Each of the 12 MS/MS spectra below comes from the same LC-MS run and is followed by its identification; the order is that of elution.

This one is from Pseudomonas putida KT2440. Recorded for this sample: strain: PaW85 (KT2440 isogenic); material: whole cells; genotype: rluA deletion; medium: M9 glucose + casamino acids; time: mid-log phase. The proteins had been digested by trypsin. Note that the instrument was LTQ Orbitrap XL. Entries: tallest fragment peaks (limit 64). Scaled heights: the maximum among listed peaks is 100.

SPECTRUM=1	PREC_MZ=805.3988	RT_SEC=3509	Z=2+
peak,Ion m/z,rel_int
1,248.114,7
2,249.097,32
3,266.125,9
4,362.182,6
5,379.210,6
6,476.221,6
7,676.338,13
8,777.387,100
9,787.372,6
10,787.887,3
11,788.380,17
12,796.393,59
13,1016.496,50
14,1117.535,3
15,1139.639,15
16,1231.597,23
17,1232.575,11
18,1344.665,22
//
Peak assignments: 248.114 (b2-H2O) | 249.097 (b2-NH3) | 266.125 (b2) | 362.182 (b3-NH3) | 379.210 (b3) | 476.221 (b4-NH3) | 796.393 (p-H2O++) | 1016.496 (y9) | 1117.535 (y10) | 1231.597 (y11) | 1344.665 (y12)
Assignment: QHLNTPSEEGQTLR
Match confidence: 90%
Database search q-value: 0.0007; From protein: Putative Fis-like DNA-binding protein (PP_4821, Q88DK4); Protein positions: 23-36; Organism: Pseudomonas putida

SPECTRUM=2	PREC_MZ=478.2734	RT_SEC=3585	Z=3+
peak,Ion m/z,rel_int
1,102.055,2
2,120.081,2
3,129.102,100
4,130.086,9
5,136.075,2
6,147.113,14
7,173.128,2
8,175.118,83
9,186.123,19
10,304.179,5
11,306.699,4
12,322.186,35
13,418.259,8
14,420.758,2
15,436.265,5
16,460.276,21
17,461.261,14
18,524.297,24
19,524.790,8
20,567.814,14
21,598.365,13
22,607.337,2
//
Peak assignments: 102.055 (imm E) | 120.081 (imm F) | 129.102 (y1-H2O) | 130.086 (y1-NH3) | 147.113 (y1) | 186.123 (b2) | 304.179 (y5++) | 460.276 (y4) | 524.297 (y9++) | 567.814 (y10++) | 607.337 (y5)
Assignment: GKISPTNKFIAEK
Match confidence: 90%
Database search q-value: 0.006; From protein: Glutamylpolyamine synthetase (spuB, Q88CJ7); Protein positions: 33-45; Organism: Pseudomonas putida

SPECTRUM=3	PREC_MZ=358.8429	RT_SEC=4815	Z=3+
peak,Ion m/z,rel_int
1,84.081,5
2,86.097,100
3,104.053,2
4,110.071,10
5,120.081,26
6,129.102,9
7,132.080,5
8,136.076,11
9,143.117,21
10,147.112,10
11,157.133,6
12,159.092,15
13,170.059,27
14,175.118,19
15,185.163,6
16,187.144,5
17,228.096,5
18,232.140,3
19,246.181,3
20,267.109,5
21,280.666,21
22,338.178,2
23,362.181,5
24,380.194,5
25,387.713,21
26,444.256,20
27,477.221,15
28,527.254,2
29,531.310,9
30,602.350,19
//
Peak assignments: 86.097 (imm L/I) | 104.053 (imm M) | 110.071 (imm H) | 120.081 (imm F) | 175.118 (y1) | 232.140 (y2) | 267.109 (b2) | 362.181 (b3-H2O) | 380.194 (b3) | 477.221 (y5) | 527.254 (b4)
Assignment: HELFAGGMGR
Match confidence: 99%
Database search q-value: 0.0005; From protein: ADP-ribose pyrophosphatase (nudF, Q88DA8); Protein positions: 38-47; Organism: Pseudomonas putida

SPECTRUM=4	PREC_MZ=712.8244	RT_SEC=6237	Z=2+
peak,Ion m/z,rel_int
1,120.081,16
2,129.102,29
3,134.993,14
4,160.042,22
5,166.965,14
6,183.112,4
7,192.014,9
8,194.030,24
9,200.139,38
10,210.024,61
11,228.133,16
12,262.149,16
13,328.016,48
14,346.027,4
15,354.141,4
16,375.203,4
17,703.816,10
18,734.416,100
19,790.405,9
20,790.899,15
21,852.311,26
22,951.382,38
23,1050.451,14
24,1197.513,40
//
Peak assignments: 120.081 (imm F) | 200.139 (a2) | 228.133 (b2) | 262.149 (y2) | 375.203 (b3) | 703.816 (p-H2O++) | 852.311 (y7) | 951.382 (y8) | 1050.451 (y9) | 1197.513 (y10)
Assignment: QVFVVEDAC[Carbamidomethyl]DSR
Match confidence: 90%
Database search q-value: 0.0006; From protein: Hydrolase, isochorismatase family (PP_3806, Q88GB8); Protein positions: 121-132; Organism: Pseudomonas putida

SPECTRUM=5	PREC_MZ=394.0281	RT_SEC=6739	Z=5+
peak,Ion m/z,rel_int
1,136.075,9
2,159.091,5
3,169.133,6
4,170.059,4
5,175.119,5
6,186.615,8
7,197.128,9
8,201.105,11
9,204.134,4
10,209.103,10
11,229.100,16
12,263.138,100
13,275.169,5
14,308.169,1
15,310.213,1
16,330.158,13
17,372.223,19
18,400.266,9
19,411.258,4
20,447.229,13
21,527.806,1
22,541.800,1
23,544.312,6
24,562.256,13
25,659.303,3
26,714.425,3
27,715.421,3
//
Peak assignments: 136.075 (imm Y) | 186.615 (y4++) | 204.134 (y2) | 209.103 (b2) | 275.169 (y3) | 308.169 (b3) | 372.223 (y4) | 541.800 (b10++) | 544.312 (y6) | 715.421 (b7-H2O)
Assignment: AHVTKPVVSYIAGVTAPAGK
Match confidence: 90%
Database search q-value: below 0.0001; From protein: Succinate--CoA ligase [ADP-forming] subunit alpha (sucD, Q88FB3); Protein positions: 224-243; Organism: Pseudomonas putida

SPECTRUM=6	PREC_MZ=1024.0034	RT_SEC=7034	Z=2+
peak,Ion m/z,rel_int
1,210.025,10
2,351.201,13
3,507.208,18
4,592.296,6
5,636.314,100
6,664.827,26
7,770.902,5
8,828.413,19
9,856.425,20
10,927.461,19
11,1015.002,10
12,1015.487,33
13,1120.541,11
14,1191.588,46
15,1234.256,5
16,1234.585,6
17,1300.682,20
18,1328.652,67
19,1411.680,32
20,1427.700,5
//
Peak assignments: 351.201 (y3) | 507.208 (b4) | 636.314 (y6) | 664.827 (y12++) | 770.902 (y14++) | 828.413 (y15++) | 856.425 (b7) | 927.461 (b8) | 1015.002 (p-H2O++) | 1015.487 (p-NH3++) | 1120.541 (y10) | 1191.588 (y11) | 1328.652 (y12) | 1411.680 (b12) | 1427.700 (y13)
Assignment: LYDDLVHAQNNKPGMFGK
Match confidence: 90%
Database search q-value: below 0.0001; From protein: Cell division protein ZapE (zapE, Q88NA0); Protein positions: 32-49; Organism: Pseudomonas putida

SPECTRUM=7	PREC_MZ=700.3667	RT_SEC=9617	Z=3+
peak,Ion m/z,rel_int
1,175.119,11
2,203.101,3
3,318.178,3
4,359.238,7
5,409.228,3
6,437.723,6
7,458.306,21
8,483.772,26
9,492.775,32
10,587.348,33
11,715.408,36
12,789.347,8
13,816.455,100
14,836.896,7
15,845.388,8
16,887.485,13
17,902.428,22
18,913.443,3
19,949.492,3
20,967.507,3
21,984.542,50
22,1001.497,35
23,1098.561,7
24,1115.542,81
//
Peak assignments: 175.119 (y1) | 203.101 (b2) | 359.238 (y3) | 458.306 (y4) | 483.772 (y9-H2O++) | 492.775 (y9++) | 587.348 (y5) | 715.408 (y6) | 789.347 (b6) | 816.455 (y7) | 887.485 (y8) | 902.428 (b7) | 967.507 (y9-NH3) | 984.542 (y9) | 1001.497 (b8) | 1115.542 (b9)
Assignment: TTEWRDIVNPATQEVLAR
Match confidence: 99%
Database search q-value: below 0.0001; From protein: methylmalonate-semialdehyde dehydrogenase (CoA acylating) (mmsA-II, Q88E01); Protein positions: 28-45; Organism: Pseudomonas putida

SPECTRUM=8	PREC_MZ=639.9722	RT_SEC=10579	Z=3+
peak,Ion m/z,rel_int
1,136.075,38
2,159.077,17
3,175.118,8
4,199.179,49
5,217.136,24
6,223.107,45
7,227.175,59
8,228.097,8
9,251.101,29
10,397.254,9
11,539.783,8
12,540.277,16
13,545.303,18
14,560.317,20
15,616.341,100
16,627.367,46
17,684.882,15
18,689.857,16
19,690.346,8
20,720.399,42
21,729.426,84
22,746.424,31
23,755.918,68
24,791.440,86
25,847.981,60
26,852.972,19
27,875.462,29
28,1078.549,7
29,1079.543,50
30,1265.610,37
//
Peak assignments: 136.075 (imm Y) | 159.077 (b2) | 228.097 (b3-H2O) | 397.254 (y3) | 540.277 (y9++) | 560.317 (y4) | 689.857 (y12++) | 746.424 (y6) | 875.462 (y7) | 1079.543 (y9) | 1265.610 (y11)
Assignment: ASSYMLGEGFESVYHLK
Match confidence: 99%
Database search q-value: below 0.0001; From protein: tRNA uridine(34) hydroxylase (trhO, Q88M17); Protein positions: 187-203; Organism: Pseudomonas putida
Probable co-eluting peptide: SKLDRYDLSILAELQR/3 at m/z 640.69, with 175.118 (y1) | 545.303 (y4) | 616.341 (y5) | 729.426 (y6) | 1078.549 (b9)

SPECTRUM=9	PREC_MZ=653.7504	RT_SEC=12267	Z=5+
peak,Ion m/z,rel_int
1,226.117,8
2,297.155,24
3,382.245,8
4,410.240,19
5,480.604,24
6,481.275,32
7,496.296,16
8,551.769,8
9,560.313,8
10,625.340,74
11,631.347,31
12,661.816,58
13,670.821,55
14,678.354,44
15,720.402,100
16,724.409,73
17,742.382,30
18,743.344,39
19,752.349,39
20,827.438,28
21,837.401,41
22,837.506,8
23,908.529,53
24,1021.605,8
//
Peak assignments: 226.117 (b3) | 297.155 (b4) | 382.245 (a5) | 410.240 (b5) | 480.604 (y13+++) | 481.275 (b6) | 496.296 (y4) | 625.340 (y5) | 720.402 (y13++) | 724.409 (y6) | 908.529 (y8) | 1021.605 (y9)
Assignment: AGPALAAGC[Carbamidomethyl]TMVLKPASQTPYSALALVELAHR
Match confidence: 90%
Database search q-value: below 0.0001; From protein: Glutarate-semialdehyde dehydrogenase (davD, Q88RC0); Protein positions: 167-198; Organism: Pseudomonas putida

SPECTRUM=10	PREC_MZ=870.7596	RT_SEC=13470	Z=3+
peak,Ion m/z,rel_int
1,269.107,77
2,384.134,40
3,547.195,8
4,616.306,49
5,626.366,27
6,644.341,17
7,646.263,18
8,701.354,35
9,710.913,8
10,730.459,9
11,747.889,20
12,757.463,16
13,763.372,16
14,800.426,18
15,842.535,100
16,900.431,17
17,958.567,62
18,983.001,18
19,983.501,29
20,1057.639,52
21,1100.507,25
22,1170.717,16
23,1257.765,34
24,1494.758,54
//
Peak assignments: 269.107 (b2) | 384.134 (b3) | 547.195 (b4) | 616.306 (y6) | 646.263 (b5) | 747.889 (y14++) | 763.372 (y7) | 900.431 (y8) | 983.001 (y18++) | 983.501 (y18++ 13C) | 1100.507 (y10) | 1494.758 (y14)
Assignment: MHDYVVEELPALIEAHFPASGER
Match confidence: 90%
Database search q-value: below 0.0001; From protein: S-formylglutathione hydrolase (frmC, Q88MF4); Protein positions: 122-144; Organism: Pseudomonas putida

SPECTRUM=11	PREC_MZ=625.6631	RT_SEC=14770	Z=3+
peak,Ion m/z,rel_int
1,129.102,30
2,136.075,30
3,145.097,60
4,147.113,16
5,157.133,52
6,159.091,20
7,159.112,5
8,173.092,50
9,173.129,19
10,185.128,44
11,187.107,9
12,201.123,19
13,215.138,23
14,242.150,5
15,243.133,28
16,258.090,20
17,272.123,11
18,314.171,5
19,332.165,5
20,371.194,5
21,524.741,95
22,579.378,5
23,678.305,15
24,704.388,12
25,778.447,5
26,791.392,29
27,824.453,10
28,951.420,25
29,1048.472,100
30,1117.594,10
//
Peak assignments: 129.102 (y1-H2O) | 147.113 (y1) | 157.133 (a2) | 159.091 (imm W) | 159.112 (internal VS-CO) | 173.129 (internal SL-CO) | 185.128 (b2) | 187.107 (internal VS) | 201.123 (internal SL) | 215.138 (internal IE-CO) | 243.133 (internal IE) | 258.090 (internal PC[Carbamidomethyl]) | 332.165 (internal SLM) | 524.741 (y8++) | 579.378 (b6-H2O) | 678.305 (y5) | 791.392 (y6) | 951.420 (y7) | 1048.472 (y8)
Assignment: ALIVSLMVPC[Carbamidomethyl]IEESWK
Match confidence: 90%
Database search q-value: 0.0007; From protein: dihydrouracil dehydrogenase (NAD(+)) (pydA, Q88FQ0); Protein positions: 102-117; Organism: Pseudomonas putida

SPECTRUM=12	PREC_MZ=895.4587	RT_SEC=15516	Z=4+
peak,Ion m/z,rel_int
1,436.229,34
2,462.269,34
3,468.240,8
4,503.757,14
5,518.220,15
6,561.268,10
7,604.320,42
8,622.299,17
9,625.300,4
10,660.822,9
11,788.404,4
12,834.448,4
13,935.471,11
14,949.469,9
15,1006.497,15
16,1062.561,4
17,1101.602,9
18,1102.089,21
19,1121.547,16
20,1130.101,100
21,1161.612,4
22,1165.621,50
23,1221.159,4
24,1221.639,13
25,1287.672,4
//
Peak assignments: 436.229 (b4) | 462.269 (y4) | 468.240 (b9++) | 503.757 (b10++) | 518.220 (internal PSFAD) | 561.268 (b11++) | 604.320 (b6) | 622.299 (y5) | 625.300 (b12++) | 660.822 (b13++) | 788.404 (b8) | 834.448 (y7) | 935.471 (b9) | 949.469 (y8) | 1006.497 (b10) | 1062.561 (y9) | 1101.602 (y20++) | 1121.547 (b11) | 1130.101 (y21++) | 1165.621 (y22++)
Assignment: GIHQPAPSFADQAGGNDLLETGIKVIDLVC[Carbamidomethyl]PFAK
Match confidence: 90%
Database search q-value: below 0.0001; From protein: ATP synthase subunit beta (atpD, Q88BX4); Protein positions: 107-140; Organism: Pseudomonas putida